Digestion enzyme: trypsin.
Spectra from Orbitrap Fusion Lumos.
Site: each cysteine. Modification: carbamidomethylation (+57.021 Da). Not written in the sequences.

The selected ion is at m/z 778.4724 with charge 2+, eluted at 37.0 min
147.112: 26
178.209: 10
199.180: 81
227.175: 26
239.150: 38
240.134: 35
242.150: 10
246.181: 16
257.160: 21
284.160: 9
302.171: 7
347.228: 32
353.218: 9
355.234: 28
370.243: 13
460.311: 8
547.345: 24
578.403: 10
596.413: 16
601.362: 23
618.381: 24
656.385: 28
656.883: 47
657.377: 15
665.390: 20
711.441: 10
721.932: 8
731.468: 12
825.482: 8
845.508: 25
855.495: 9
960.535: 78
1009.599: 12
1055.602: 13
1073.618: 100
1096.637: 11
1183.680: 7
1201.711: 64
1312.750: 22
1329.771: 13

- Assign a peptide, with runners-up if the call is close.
  LIQKLDNLASITVK 99%

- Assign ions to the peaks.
  147.11 y1; 199.18 a2; 227.18 b2; 242.15 int IQ; 246.18 y2; 257.16 int QK; 284.16 int SIT-H2O; 302.17 int SIT; 347.23 y3; 355.23 b3; 370.24 int IQK; 460.31 y4; 547.35 y5; 578.40 b5-H2O; 596.41 b5; 601.36 y11²⁺; 618.38 y6; 656.39 y12-H2O²⁺; 656.88 y12-NH3²⁺; 665.39 y12²⁺; 711.44 b6; 721.93 y13²⁺; 731.47 y7; 825.48 b7; 845.51 y8; 960.54 y9; 1009.60 b9; 1055.60 y10-H2O; 1073.62 y10; 1096.64 b10; 1201.71 y11; 1312.75 y12-NH3; 1329.77 y12

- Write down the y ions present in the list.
  y1, y2, y3, y4, y5, y6, y7, y8, y9, y10, y11, y12 and y13.

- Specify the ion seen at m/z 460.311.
  m/z 460.311 is y4: the last 4 residues (ITVK), charge 1+.